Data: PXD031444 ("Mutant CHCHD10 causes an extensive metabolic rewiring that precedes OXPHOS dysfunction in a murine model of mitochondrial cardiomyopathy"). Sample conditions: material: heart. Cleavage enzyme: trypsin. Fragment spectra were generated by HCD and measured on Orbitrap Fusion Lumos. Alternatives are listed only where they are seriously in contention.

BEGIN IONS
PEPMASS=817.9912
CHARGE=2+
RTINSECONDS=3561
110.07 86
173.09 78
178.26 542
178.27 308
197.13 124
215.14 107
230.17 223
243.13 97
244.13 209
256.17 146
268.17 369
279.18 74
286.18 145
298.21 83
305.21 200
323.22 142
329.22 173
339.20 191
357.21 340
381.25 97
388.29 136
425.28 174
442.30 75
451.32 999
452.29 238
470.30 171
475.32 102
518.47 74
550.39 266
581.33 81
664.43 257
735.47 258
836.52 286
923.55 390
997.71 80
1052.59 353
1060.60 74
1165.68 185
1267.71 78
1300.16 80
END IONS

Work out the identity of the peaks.
m/z 451.32: y1
m/z 923.55: y6
m/z 268.17: b3-18
m/z 1052.59: y7
m/z 357.21: b4
m/z 836.52: y5
m/z 550.39: y2
m/z 735.47: y4
m/z 664.43: y3
m/z 452.29: b5-18
m/z 244.13: int. TAA
m/z 305.21: whole tag
m/z 339.20: b4-18
m/z 1165.68: y8
m/z 329.22: a4
m/z 470.30: b5
m/z 256.17: int. AAL
m/z 286.18: b3
m/z 197.13: b2-18
m/z 215.14: b2
m/z 243.13: int. LE
m/z 298.21: int. ALL
m/z 173.09: int. TA
m/z 442.30: a5

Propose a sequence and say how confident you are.
LTAALLESTANVK(+304.21) [confident, 99%]

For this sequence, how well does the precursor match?
We calculate m/z 817.9860, so the error is +6.3 ppm.

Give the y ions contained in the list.
y1, y2, y3, y4, y5, y6, y7 and y8.

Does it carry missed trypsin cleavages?
No missed sites.